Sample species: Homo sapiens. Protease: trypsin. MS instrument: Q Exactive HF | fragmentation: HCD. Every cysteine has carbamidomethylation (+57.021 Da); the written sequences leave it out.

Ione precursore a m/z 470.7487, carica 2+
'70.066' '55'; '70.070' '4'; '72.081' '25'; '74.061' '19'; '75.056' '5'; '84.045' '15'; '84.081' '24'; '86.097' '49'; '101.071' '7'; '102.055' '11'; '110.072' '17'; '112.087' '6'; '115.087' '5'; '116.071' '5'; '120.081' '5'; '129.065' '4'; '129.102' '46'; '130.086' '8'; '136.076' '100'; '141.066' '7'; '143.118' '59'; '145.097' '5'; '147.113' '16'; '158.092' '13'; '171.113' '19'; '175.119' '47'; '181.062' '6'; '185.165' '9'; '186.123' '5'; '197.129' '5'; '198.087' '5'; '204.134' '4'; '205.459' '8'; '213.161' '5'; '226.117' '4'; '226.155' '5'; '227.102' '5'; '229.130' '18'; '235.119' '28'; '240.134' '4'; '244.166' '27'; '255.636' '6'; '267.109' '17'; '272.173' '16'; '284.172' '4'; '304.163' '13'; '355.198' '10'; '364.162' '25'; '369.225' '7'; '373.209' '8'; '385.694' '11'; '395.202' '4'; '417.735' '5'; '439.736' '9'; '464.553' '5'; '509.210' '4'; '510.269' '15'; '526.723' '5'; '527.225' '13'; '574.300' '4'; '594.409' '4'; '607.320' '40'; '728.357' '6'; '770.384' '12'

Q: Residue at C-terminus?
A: The residue is lysine (K).

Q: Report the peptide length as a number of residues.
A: A total of 8 residues.

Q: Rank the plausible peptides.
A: GIYPHEPK (prob. 99%)

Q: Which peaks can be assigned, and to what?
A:
70.066 P immonium
84.045 E-H2O immonium
84.081 K-NH3 immonium
86.097 L/I immonium
102.055 E immonium
110.072 H immonium
129.102 y1-H2O
130.086 y1-NH3
136.076 Y immonium
143.118 a2
147.113 y1
171.113 b2
226.155 y2-H2O
227.102 int EP
235.119 int PH
244.166 y2
255.636 y4^2
267.109 int HE
304.163 y5^2
355.198 y3-H2O
364.162 int PHE
373.209 y3
385.694 y6^2
510.269 y4
527.225 int YPHE
607.320 y5
770.384 y6

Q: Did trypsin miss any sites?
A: Zero.